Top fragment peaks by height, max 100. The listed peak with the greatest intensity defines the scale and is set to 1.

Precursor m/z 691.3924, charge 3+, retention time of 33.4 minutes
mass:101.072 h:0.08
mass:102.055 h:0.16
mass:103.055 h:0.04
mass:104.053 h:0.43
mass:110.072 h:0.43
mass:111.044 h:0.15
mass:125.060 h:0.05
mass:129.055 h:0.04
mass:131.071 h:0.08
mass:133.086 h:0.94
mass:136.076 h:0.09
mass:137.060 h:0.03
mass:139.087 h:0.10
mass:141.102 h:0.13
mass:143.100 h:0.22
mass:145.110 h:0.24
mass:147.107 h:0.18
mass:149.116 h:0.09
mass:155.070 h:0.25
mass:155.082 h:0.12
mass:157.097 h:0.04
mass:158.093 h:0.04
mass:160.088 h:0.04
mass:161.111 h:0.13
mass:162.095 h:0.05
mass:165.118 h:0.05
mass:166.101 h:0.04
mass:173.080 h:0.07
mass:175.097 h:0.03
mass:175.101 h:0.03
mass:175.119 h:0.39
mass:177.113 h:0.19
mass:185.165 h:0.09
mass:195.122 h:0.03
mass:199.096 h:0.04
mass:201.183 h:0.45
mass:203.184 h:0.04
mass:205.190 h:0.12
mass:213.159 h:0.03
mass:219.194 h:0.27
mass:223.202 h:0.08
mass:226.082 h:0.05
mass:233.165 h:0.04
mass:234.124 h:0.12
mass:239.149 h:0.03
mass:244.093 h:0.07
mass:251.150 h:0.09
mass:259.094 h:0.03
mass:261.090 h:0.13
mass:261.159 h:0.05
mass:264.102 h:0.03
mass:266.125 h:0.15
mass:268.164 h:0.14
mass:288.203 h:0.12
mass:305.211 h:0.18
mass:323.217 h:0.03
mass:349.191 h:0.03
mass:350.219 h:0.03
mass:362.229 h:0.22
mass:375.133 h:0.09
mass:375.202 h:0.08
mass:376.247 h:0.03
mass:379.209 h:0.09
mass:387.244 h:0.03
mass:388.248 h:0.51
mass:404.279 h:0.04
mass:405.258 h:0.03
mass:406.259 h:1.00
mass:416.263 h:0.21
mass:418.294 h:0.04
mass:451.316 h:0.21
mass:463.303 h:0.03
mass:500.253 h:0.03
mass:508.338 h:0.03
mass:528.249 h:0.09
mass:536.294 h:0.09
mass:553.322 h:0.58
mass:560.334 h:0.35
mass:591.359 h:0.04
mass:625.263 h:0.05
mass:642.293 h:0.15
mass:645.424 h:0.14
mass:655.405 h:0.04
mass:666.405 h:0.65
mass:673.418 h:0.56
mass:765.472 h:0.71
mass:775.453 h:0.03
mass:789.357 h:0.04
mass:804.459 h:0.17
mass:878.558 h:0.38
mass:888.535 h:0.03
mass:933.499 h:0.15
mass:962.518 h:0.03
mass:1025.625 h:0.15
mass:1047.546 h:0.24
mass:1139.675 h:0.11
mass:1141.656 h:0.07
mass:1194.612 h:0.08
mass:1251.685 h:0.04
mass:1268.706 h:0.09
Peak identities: immonium Q at 101.07 | immonium E at 102.06 | immonium M at 104.05 | immonium H at 110.07 | internal PG at 155.08 | y1-NH3 at 158.09 | y1 at 175.12 | internal LV-CO at 185.17 | internal LV at 213.16 | internal EN-H2O at 226.08 | internal FL-CO at 233.17 | internal EN at 244.09 | internal IH at 251.15 | internal ME at 261.09 | internal FL at 261.16 | internal HQ at 266.13 | internal PGL at 268.16 | y2 at 288.20 | cleaved tag at 305.21 | internal VIH at 350.22 | internal MEN at 375.13 | internal NFL at 375.20 | internal IHQ at 379.21 | b1 at 406.26 | y3 at 416.26 | internal LVIH at 463.30 | internal PGLME at 528.25 | y4-NH3 at 536.29 | y4 at 553.32 | b3 at 560.33 | internal PGLMEN at 642.29 | a4 at 645.42 | b4-H2O at 655.41 | y5 at 666.41 | b4 at 673.42 | y6 at 765.47 | b5 at 804.46 | y7 at 878.56 | b6 at 933.50 | y8 at 1025.63 | b7 at 1047.55 | y9 at 1139.68 | b8 at 1194.61 | y10-NH3 at 1251.69 | y10 at 1268.71
Ranked matches: {"[+304.2054]-TPGLMENFLVIHQLR": 0.99}
Molecular formula: C87[13C]7H154N25[15N]O24S; Error: -0.1 ppm; Cleavages seen: 13 of 14; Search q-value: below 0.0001; Protein match: Myosin heavy chain, fast skeletal muscle-like (A0A3Q1GF43); Protein positions: 649-663; Taxon: Acanthochromis polyacanthus; Observed mass: 2071.155 Da; Residues whose order the peaks leave open: P2-G3

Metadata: The material is from Acanthochromis polyacanthus. Sample conditions: material: whole brain; time: juvenile, 5 weeks old; extract: protein, tryptic peptides, SCX fractionated; mixed channels: control and elevated CO2 (short-term, long-term, inter-generational) for sensitive and tolerant parental phenotypes. For digestion, trypsin was used. Instrument for these spectra: Q Exactive HF.